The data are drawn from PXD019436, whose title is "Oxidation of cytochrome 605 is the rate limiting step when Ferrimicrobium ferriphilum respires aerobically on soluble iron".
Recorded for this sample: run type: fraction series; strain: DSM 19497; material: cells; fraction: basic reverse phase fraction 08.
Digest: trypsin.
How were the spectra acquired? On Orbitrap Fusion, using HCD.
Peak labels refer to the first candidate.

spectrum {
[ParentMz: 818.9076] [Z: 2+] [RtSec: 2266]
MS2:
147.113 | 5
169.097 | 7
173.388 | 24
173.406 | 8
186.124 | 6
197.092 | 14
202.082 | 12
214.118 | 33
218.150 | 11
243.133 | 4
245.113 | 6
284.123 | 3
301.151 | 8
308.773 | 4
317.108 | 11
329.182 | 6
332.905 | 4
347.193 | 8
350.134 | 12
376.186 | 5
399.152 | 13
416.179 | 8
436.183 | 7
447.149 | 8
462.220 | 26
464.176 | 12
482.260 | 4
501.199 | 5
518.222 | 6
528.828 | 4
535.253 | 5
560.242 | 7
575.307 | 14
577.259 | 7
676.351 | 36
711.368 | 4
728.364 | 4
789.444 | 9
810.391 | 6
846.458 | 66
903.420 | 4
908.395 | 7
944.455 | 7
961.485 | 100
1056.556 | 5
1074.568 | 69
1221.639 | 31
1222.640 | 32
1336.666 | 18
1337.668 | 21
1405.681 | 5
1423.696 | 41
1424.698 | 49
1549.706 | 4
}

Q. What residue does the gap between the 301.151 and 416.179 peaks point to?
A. Observed 115.028, residue mass 115.027, matched to aspartate (D).

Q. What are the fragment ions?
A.
147.113	y1
186.124	a2
197.092	b2-NH3
202.082	NS internal
214.118	b2
218.150	y2
284.123	b3-NH3
301.151	b3
317.108	NSD internal
329.182	y3-H2O
347.193	y3
350.134	SDF internal
376.186	DFL internal
399.152	b4-NH3
416.179	b4
462.220	y4
464.176	NSDF internal
575.307	y5
676.351	y6
789.444	y7
810.391	precursor-NH3++
846.458	y8
944.455	y9-NH3
961.485	y9
1056.556	y10-H2O
1074.568	y10
1221.639	y11
1222.640	y11 13C
1336.666	y12
1337.668	y12 13C
1405.681	y13-H2O
1423.696	y13
1424.698	y13 13C

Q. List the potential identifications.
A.
#1 VNSDFLDGLTIDEAK | secure, 99%

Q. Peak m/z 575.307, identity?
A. Peak at m/z 575.307, assigned y5: the last 5 residues (IDEAK), charge 1+.

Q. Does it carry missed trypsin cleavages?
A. No missed sites.

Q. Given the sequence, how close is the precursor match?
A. A theoretical m/z of 818.9069 puts the error at +0.9 ppm.

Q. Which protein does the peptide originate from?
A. Leucine--tRNA ligase (leuS, A0A0D8FV22), residues 391 to 405.